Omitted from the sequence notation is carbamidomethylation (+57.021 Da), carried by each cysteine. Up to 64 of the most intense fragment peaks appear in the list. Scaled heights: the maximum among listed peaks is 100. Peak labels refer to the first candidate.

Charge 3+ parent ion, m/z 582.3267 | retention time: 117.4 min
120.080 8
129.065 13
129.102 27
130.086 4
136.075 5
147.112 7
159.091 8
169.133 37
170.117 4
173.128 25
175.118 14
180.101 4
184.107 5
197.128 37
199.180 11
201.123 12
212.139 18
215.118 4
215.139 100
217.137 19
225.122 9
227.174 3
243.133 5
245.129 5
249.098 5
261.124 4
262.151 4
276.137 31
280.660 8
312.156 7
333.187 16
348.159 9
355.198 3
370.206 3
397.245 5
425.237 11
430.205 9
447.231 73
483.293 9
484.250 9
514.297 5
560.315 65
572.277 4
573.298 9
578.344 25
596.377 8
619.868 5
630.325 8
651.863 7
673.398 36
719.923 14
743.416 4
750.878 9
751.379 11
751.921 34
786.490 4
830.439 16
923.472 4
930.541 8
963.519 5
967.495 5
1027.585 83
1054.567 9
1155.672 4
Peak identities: 175.118 [y1 +R], 262.151 [y2 +S], 333.187 [y3 +A], 447.231 [y4 +N], 560.315 [y5 +I], 280.660 [y5++], 673.398 [y6 +L], 930.541 [y9 +GSL], 1027.585 [y10 +P], 514.297 [y10++], 1155.672 [y11 +K], 578.344 [y11++], 651.863 [y12++ +M(+15.99)], 751.921 [y14++ +SL], 243.133 [b2 +EI], 430.205 [y4-NH3], 719.923 [y14-CH4SO++], 225.122 [b2-H2O], 312.156 [b3-H2O], 425.237 [b4-H2O], 572.277 [b5-H2O], 1054.567 [b10-H2O], 215.139 [a2], 173.128 [int(IS-CO)], 199.180 [int(LL-CO)], 201.123 [int(IS)], 227.174 [int(LL)], 261.124 [int(LM(+15.99))], 276.137 [int(M(+15.99)K)], 348.159 [int(SLM(+15.99))], 355.198 [int(PGSL)], 370.206 [int(KPGS)]
Interpretation: EISLM(+15.99)KPGSLLINASR [0.99]
Modifications: oxidation on M5 | Mass error: +1.7 ppm | Matched intensity: 67% | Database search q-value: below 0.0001 | Species: Escherichia coli | Order taken from the database: E1-I2, S3-L4, G8-L10

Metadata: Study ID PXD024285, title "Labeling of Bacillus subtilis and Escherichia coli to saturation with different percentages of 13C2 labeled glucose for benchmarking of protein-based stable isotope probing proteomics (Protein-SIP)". The study's record names Escherichia coli and Bacillus subtilis subsp. subtilis 6051-HGW. Recorded for this sample: strain: K12; material: cells; medium: M9 minimal medium with glucose; treatment: glucose-2-13C labeling; dose: 0% 13C2 glucose (natural abundance). Proteolytic enzyme: trypsin. Run on Q Exactive Plus, fragmented with HCD.